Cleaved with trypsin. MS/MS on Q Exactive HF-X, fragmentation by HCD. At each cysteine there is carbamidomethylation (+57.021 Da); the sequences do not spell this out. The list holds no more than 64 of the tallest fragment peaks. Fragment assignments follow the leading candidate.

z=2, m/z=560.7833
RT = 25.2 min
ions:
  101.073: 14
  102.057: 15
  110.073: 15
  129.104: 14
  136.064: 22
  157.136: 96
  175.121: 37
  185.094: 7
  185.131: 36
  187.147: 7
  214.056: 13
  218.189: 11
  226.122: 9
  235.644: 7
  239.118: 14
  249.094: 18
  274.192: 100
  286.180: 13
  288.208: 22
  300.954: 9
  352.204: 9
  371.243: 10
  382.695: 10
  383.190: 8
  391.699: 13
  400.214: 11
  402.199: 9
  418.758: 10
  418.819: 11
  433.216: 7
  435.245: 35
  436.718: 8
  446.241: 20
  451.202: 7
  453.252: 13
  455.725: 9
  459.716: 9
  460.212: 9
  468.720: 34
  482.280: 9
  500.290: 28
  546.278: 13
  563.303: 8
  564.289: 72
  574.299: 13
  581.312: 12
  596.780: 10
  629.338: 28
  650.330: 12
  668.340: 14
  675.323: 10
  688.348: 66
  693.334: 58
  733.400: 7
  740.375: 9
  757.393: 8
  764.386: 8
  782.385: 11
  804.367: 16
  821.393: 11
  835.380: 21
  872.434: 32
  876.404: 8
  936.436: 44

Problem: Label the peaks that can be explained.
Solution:
101.073 imm Q
157.136 a2
175.121 y1
185.131 b2
249.094 int(TM[Oxidation])
274.192 y2
286.180 b3
433.216 b4
436.718 y8-CH4SO++
446.241 y4
459.716 y8-H2O++
460.212 y8-NH3++
468.720 y8++
574.299 y5
675.323 b6
688.348 y6
835.380 y7
872.434 y8-CH4SO
936.436 y8

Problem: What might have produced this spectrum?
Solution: AITM[Oxidation]NQGDVR
Confidence: 99%

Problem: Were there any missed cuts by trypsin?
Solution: No.

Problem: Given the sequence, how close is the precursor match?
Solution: A theoretical m/z of 560.7744 puts the error at +15.9 ppm.

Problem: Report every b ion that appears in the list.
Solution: b2, b3, b4 and b6.